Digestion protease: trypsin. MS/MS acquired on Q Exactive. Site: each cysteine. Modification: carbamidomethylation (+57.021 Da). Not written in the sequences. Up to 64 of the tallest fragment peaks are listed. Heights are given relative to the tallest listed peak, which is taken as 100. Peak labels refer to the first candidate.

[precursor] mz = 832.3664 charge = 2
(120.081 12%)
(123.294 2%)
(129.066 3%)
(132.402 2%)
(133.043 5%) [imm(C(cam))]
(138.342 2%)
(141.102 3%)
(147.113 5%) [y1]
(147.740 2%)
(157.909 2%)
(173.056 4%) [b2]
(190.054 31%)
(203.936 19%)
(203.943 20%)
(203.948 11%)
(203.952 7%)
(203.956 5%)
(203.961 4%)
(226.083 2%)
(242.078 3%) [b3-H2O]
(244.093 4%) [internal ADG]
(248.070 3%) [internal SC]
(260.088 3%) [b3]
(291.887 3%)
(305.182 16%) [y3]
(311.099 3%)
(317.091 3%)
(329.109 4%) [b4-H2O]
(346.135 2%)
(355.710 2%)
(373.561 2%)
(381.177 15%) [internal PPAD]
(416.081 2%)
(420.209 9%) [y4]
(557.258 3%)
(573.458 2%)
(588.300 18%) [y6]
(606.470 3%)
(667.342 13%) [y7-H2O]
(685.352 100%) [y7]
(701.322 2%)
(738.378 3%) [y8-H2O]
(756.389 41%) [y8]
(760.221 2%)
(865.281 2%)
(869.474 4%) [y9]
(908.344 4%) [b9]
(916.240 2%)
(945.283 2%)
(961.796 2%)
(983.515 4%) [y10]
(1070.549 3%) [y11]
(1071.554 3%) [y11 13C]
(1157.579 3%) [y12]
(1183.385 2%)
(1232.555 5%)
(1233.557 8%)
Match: DGSSCSSNIAPPADGTK
Estimated probability: 99%
Next best: none
PTMs: only the fixed ones
Elemental formula: C65H106N20O29S
Precursor error: +1.6 ppm
Observed mass: 1662.718 Da
Order not fixed by the main ion series: D1-G2, S4-C5, P12-A13, G15-T16